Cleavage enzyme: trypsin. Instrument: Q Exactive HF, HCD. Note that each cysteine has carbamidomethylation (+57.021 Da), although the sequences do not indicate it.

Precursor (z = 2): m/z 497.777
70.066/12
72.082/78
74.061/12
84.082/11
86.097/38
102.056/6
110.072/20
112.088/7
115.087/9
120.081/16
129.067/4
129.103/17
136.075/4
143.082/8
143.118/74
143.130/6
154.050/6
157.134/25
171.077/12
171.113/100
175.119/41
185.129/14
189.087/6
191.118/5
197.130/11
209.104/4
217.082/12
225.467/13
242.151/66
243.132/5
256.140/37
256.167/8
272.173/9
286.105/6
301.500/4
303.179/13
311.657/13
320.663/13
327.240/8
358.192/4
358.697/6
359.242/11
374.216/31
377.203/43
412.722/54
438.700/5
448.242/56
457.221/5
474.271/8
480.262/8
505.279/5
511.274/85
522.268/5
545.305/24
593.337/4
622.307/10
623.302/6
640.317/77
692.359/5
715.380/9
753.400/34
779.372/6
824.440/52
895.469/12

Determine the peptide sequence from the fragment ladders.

The 2+ precursor ion, m/z 497.777, has neutral mass 993.539 Da.

Here is the y series, read from the C-terminus and starting from water plus a proton (19.018):
y1 175.119: +156.101 = R
y2 303.179: +128.060 = Q
y3 374.216: +71.037 = A
y4 511.274: +137.058 = H
y5 640.317: +129.043 = E
y6 753.400: +113.083 = L/I
y7 824.440: +71.040 = A
y8 895.469: +71.029 = A
MH+ minus the last y ion: 99.08 = V

b ladder (N-terminus first), start = proton (1.007):
b2 171.113: +170.106 = a gap, perhaps A + V, or G + L/I
b3 242.151: +71.038 = A

Sequence matched: VAALEHAQR (theoretical mass 993.536 Da). Telling L from I takes more than these masses.

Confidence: 0.99
Ion assignments: 72.082 (imm(V)) | 86.097 (imm(L/I)) | 102.056 (imm(E)) | 110.072 (imm(H)) | 112.088 (imm(R-NH3)) | 115.087 (internal-AA-CO) | 143.082 (internal-AA) | 143.118 (a2) | 157.134 (internal-AL-CO) | 171.113 (b2) | 175.119 (y1) | 185.129 (internal-AL) | 209.104 (internal-HA) | 242.151 (b3) | 243.132 (internal-LE) | 256.140 (y4^2) | 256.167 (internal-AAL) | 303.179 (y2) | 311.657 (y5-H2O^2) | 320.663 (y5^2) | 374.216 (y3) | 377.203 (y6^2) | 412.722 (y7^2) | 448.242 (y8^2) | 511.274 (y4) | 622.307 (y5-H2O) | 640.317 (y5) | 753.400 (y6) | 824.440 (y7) | 895.469 (y8)